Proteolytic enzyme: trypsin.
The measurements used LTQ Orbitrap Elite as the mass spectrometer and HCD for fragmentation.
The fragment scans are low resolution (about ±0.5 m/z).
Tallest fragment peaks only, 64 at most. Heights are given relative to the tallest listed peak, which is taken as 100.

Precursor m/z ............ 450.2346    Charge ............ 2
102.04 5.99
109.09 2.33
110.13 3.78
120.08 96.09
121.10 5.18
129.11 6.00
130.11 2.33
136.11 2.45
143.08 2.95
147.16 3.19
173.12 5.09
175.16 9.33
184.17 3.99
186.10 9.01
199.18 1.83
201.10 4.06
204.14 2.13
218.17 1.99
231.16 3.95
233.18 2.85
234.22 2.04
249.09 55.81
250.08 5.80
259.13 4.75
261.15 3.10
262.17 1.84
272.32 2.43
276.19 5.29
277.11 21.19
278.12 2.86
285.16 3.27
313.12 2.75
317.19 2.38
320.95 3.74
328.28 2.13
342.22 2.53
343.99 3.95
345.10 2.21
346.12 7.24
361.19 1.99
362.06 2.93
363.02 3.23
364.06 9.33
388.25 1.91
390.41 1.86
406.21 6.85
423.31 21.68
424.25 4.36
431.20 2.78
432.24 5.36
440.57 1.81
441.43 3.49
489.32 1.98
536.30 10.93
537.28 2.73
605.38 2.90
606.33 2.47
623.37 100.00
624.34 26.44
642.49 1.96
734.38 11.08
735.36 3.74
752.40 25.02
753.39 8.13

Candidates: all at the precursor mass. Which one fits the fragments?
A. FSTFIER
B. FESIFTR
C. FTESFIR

Candidate B. Matched fragment ions of the b and y series: 2 for A, 8 for B and 3 for C.

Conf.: 0.99
Fragment annotation: {"175.16": "y1", "276.19": "y2", "423.31": "y3", "536.30": "y4", "623.37": "y5", "752.40": "y6", "277.11": "b2", "364.06": "b3", "624.34": "b5", "406.21": "y3-NH3", "605.38": "y5-H2O", "734.38": "y6-H2O", "346.12": "b3-H2O", "249.09": "a2", "424.25": "y3 isotope", "537.28": "y4 isotope", "753.39": "y6 isotope"}